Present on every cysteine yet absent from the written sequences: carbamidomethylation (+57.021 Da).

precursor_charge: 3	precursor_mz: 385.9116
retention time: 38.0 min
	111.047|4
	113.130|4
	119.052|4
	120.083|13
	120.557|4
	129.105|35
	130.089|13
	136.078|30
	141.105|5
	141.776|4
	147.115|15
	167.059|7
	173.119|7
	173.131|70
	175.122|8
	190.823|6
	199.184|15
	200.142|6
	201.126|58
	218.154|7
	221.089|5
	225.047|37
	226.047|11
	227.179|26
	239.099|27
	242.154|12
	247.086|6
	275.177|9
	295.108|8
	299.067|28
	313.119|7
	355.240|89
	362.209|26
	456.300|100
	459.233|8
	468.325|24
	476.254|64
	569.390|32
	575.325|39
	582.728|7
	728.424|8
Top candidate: ILQILVNSGAK
Chance of being right: 99%
Competing matches: nothing close
PTMs: none | Chemical formula: C52H94N14O15 | Error: +9.2 ppm | Bonds covered: 9 of 10 | Source protein: Ankyrin repeat and death domain-containing protein 1A (ANKDD1A, Q495B1) | Location: 106-116 | Protein's organism: Homo sapiens | Neutral mass: 1154.713 Da
Peak identities: 129.105 = y1-H2O; 130.089 = y1-NH3; 147.115 = y1; 199.184 = a2; 200.142 = y2-H2O; 201.126 = y2-NH3; 218.154 = y2; 227.179 = b2; 242.154 = int(LQ); 275.177 = y3; 355.240 = b3; 362.209 = y4; 459.233 = y5-NH3; 468.325 = b4; 476.254 = y5; 575.325 = y6

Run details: Taxon: Homo sapiens. The peptides result from digestion with trypsin. Fragmentation method: HCD.